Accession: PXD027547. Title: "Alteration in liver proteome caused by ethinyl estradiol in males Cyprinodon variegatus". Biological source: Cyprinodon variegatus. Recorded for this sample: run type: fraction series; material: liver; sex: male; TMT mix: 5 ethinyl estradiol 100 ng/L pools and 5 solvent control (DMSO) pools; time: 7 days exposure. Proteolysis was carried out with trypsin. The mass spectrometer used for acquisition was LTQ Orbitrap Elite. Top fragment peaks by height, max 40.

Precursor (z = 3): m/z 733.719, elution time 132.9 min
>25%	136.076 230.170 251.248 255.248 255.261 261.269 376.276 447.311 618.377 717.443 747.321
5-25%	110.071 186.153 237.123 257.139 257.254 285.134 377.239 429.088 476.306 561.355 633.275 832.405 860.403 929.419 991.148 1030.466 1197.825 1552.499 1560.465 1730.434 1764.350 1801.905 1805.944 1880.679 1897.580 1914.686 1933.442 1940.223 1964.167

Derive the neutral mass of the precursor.
Taking the proton mass 1.00728 off the m/z and then multiplying by 3 gives 2198.135 Da.

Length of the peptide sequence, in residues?
Its length is 19 residues.

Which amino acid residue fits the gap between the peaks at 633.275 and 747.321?
A difference of 114.046 is observed; it matches asparagine (N), residue mass 114.043.

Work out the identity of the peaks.
| m/z | ion |
|---|---|
| 376.276 | y1 +K(+229.16) |
| 447.311 | y2 +A |
| 561.355 | y3 +N |
| 618.377 | y4 +G |
| 717.443 | y5 +V |
| 285.134 | b2 +HF |
| 633.275 | b6 |
| 747.321 | b7 +N |
| 860.403 | b8 +L |
| 929.419 | b9-H2O |
| 1030.466 | b10-H2O |
| 257.139 | a2 |
| 832.405 | a8 |
| 110.071 | immonium H |
| 136.076 | immonium Y |
| 230.170 | intact tag |

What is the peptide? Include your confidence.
{"HFGSFGNLSTYASIVGNAK(+229.16)": "high, 99%"}

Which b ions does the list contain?
b2, b6, b7 and b8.